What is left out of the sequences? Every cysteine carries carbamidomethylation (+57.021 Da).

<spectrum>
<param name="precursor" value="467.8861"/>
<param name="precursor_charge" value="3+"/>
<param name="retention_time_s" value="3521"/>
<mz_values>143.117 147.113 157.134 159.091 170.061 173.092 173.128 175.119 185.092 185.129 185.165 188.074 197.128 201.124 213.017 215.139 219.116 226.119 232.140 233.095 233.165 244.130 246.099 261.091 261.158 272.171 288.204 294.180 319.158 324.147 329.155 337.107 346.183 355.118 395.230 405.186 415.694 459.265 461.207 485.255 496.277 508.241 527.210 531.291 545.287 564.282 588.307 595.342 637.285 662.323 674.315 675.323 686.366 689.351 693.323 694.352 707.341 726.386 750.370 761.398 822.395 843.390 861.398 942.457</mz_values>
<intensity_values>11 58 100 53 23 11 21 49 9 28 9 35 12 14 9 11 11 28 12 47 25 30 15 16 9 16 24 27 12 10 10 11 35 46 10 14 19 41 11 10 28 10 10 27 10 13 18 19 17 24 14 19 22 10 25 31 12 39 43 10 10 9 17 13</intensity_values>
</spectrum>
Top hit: MEGDN(+0.98)KMVTTFK
How sure: 0.90
PTMs: deamidation on N5
Error: +3.5 ppm
Matched intensity: 18%
Source protein: Fatty acid-binding protein, liver (Fabp1, P02692)
Location: 85-96
Precursor neutral mass: 1400.636 Da
Peak identities: 147.113 y1; 233.095 a2; 261.091 b2; 294.180 y2; 395.230 y3; 485.255 y8^2; 496.277 y4; 595.342 y5; 726.386 y6

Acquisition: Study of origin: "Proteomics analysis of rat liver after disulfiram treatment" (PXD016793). Sample: Rattus norvegicus. Sample conditions: strain: Sprague-Dawley; material: liver; treatment: none (standard diet alone); dose: 0 mg/kg body weight; medium: standard diet; time: 12 weeks. Proteins were proteolysed with trypsin. Instrument: Q Exactive, HCD.